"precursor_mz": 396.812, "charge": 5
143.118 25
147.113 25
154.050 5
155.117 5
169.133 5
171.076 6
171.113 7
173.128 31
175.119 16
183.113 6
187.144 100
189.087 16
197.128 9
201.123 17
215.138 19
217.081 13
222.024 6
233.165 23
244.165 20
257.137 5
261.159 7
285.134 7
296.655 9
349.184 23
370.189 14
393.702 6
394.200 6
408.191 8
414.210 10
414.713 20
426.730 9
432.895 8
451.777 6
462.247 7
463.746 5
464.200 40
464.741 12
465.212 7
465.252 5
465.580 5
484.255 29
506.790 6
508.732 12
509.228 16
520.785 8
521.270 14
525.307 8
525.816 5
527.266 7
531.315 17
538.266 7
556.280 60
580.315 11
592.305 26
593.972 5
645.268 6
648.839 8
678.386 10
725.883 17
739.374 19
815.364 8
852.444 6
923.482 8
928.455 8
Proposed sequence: VTLSEGPHHVALFKDSSR
Probability: 0.99
Modifications: none; Elemental formula: C87H138N26O27; Cleavages seen: 13 of 17; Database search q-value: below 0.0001; Species: Homo sapiens; Precursor neutral mass: 1979.024 Da
Peak labels: 175.12 (y1), 349.18 (y3), 592.31 (y5), 296.66 (y5(2+)), 739.37 (y6), 370.19 (y6(2+)), 852.44 (y7), 426.73 (y7(2+)), 923.48 (y8), 462.25 (y8(2+)), 580.32 (y10(2+)), 648.84 (y11(2+)), 432.90 (y11(3+)), 465.25 (y12(3+)), 725.88 (y13(2+)), 484.26 (y13(3+)), 527.27 (y14(3+)), 556.28 (y15(3+)), 593.97 (y16(3+)), 201.12 (b2), 183.11 (b2-18), 173.13 (a2)

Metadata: The origin of the sample is Homo sapiens. Cleaved with trypsin. Precursors were fragmented using HCD; instrument: Q Exactive HF-X.